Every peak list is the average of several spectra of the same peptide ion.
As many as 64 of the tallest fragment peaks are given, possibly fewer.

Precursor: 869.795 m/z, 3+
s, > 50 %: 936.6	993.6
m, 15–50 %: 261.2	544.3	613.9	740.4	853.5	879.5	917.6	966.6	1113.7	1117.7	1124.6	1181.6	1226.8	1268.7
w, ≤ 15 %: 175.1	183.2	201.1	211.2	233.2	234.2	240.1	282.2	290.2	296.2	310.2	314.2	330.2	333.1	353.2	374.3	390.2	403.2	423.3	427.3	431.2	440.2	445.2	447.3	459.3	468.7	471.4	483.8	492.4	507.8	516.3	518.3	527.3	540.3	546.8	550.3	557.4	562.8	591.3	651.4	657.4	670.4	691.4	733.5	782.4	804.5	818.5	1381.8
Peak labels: y1 at 175.1, y2 at 290.2, y3 at 403.2, y4 at 550.3, y5 at 651.4, y6 at 782.4, y7 at 879.5, y7²⁺ at 440.2, y8 at 936.6, y9 at 993.6, y10 at 1124.6, y10²⁺ at 562.8, y11 at 1181.6, y12 at 1268.7, y13 at 1381.8, y13²⁺ at 691.4, y21²⁺ at 1117.7, b2 at 261.2, b3 at 374.3, b4 at 471.4, b7 at 818.5, b8 at 917.6, b10 at 1113.7, b11 at 1226.8, b11²⁺ at 613.9, b12²⁺ at 670.4, b14-H2O²⁺ at 733.5, a2 at 233.2
Candidate: FILPPSYVPVILSGMGGPMTFIDR
Reliability: very high, 99%
Modified residues: none
Elemental formula: C123H191N27O31S2
Monoisotopic mass: 2606.3641 Da
Explained intensity: 74%
Source protein: UDP-glucuronosyltransferase 2B17 (Ugt2b17, P08542)
Species: Rattus norvegicus
Residues whose order the peaks leave open: F1-I2, P5-Y7, P9-V10

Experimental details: Sample source (organism): Rattus norvegicus. MS2 fragmentation method: CID. Expect fragment mass errors of up to 0.5 m/z.